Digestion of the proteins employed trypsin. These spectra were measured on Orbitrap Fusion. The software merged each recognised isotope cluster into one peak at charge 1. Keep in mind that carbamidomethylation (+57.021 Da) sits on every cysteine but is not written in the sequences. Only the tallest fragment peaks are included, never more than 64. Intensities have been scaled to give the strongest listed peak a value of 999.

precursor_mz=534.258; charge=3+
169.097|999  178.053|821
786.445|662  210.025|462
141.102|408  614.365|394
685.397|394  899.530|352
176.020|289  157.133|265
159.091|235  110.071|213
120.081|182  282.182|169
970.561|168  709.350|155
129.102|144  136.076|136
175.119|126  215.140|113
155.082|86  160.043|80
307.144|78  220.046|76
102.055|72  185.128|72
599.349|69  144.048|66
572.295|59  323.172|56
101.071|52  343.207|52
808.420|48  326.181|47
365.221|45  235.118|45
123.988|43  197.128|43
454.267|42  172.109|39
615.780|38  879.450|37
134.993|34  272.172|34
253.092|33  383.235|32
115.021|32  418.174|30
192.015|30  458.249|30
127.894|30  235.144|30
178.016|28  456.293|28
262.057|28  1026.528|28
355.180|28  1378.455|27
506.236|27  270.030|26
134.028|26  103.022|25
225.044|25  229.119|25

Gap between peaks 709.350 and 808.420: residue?
It works out to 99.070, which fits valine (V) (residue mass 99.068).

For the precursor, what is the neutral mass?
1599.752 Da. Working: subtract the proton mass 1.00728 from the m/z, then multiply by 3.

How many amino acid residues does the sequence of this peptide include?
A total of 13 residues.

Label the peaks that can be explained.
* 101.071 = a1
* 102.055 = imm(E)
* 110.071 = imm(H)
* 120.081 = imm(F)
* 159.091 = imm(W)
* 172.109 = a2
* 175.119 = y1
* 272.172 = y2
* 355.180 = y5^2
* 458.249 = y3
* 506.236 = b9-H2O^2
* 572.295 = y4
* 709.350 = y5
* 808.420 = y6
* 879.450 = y7
* 1026.528 = y8

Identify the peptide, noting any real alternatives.
QAEVM[Oxidation]FAVHNWPR
ID confidence: 0.90

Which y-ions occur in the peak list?
y1, y2, y3, y4, y5, y6, y7 and y8.